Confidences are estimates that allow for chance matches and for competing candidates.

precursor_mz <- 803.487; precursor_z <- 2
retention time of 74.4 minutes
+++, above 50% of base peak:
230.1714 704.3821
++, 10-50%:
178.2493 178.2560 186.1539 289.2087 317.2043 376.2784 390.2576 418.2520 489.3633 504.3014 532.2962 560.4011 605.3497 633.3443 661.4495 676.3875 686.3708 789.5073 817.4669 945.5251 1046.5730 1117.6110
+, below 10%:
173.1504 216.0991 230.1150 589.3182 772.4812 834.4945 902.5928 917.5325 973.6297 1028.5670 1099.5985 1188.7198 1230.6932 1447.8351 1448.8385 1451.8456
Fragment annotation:
mz,ion
376.28,y1
489.36,y2
560.40,y3
661.45,y4
789.51,y5
902.59,y6
973.63,y7
1188.72,y9
317.20,b1
418.25,b2
532.30,b3
633.34,b4
704.38,b5
817.47,b6
945.53,b7
1046.57,b8
1117.61,b9
1230.69,b10
772.48,y5-NH3
686.37,b5-H2O
1028.57,b8-H2O
1099.60,b9-H2O
289.21,a1
390.26,a2
504.30,a3
605.35,a4
676.39,a5
917.53,a7
216.10,int. TN
230.12,int. QT
230.17,tag ion
Possible peptides:
#1 [TMT6plex]-STNTALQTAIK[TMT6plex]	high, 99%
Modified residues: a TMT 6/10/11-plex tag on the N-terminus and a TMT 6/10/11-plex tag on K11; Molecular formula: C64[13C]8H126N16[15N]2O22; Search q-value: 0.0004; Source protein: PAS modulated sigma54 specific transcriptional regulator, Fis family (Dhaf_1867, B8FQL8); Protein positions: 246-256; Protein's organism: Desulfitobacterium hafniense; Observed mass: 1604.959 Da; Order not fixed by the main ion series: none

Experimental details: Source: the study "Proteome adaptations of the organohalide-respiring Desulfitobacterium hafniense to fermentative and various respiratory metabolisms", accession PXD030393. Organism(s): Desulfitobacterium hafniense DCB-2. Sample conditions: strain: DCB-2; material: cells; extract: OFF-Gel peptide fraction; fraction: 12. The protein sample was treated with trypsin for digestion. Instrument and fragmentation method: Orbitrap Fusion Lumos, HCD.